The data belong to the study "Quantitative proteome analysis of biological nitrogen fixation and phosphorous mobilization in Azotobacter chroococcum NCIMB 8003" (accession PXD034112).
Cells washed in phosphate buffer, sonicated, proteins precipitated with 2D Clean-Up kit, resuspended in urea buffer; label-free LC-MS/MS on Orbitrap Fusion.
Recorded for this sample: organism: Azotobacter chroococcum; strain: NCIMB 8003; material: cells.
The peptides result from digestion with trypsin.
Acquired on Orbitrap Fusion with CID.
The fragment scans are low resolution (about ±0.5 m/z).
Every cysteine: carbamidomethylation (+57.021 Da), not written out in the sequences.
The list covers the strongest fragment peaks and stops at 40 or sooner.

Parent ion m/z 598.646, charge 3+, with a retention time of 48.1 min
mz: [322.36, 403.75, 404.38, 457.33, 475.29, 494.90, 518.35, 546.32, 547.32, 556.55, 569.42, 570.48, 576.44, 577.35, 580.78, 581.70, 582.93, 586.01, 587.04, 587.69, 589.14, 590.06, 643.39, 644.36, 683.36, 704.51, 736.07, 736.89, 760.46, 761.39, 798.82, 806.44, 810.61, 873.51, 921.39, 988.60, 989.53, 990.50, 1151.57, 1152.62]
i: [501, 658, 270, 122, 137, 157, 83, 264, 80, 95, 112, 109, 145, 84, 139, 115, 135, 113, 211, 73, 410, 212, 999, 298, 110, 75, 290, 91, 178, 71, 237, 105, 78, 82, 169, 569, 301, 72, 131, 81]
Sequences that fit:
- FVRDELLDYPAHYR - near certain
Cleavages seen: 8 of 13
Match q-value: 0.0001
Precursor neutral mass: 1792.916 Da
Annotation: 322.36 y5++ | 403.75 y6++ | 457.33 y3-H2O+ | 475.29 y3+ | 494.90 b8++ | 518.35 b4+ | 546.32 y4+ | 547.32 y4+ 13C | 576.44 b9++ | 643.39 y5+ | 644.36 y5+ 13C | 760.46 b6+ | 761.39 b6+ 13C | 806.44 y6+ | 810.61 b13++ | 873.51 b7+ | 921.39 y7+ | 988.60 b8+ | 989.53 b8+ 13C | 1151.57 b9+ | 1152.62 b9+ 13C